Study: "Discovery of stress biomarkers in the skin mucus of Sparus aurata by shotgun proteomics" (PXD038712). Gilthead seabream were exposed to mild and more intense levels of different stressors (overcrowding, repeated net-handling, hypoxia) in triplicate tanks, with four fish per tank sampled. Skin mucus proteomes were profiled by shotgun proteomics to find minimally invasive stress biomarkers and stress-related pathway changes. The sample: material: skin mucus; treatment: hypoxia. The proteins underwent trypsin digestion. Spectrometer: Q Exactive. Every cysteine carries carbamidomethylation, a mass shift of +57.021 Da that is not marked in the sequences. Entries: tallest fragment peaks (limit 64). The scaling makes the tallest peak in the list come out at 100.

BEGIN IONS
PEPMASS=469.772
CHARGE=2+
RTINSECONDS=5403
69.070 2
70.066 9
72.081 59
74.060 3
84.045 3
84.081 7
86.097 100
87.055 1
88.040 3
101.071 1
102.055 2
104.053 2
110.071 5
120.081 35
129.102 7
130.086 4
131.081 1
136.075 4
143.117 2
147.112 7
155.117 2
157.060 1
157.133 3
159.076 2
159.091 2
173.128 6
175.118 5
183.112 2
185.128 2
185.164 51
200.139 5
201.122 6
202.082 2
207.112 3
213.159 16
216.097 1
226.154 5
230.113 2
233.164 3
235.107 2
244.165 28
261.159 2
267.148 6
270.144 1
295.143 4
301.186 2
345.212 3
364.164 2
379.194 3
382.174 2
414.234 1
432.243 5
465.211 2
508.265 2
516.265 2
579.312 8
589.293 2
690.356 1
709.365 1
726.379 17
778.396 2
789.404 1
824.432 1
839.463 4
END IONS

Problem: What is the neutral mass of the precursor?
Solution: Applying (m/z − 1.00728) × 2 yields 937.529 Da.

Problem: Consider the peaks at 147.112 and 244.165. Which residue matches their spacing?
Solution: The step is 97.053; proline (P) has residue mass 97.053 and matches it.

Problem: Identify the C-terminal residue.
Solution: K, that is, lysine.

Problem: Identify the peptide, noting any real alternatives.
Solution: VLFFSTPK, probability 99%

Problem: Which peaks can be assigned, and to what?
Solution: y1 147.112; y2 244.165; y3 345.212; y4 432.243; y5 579.312; y6 726.379; y7 839.463; b2 213.159; y1-H2O 129.102; y1-NH3 130.086; y2-H2O 226.154; y4-H2O 414.234; a2 185.164; internal-FS-CO 207.112; internal-LF-CO 233.164; internal-FS 235.107; internal-LF 261.159; internal-FF-CO 267.148; internal-FF 295.143; internal-FFS-H2O 364.164; internal-FFS 382.174; immonium P 70.066; immonium V 72.081; immonium T 74.060; immonium K-NH3 84.081; immonium L/I 86.097; immonium F 120.081

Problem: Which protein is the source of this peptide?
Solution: 26S proteasome non-ATPase regulatory subunit 8 (PSMD8, A0A671XM59), residues 205 to 212.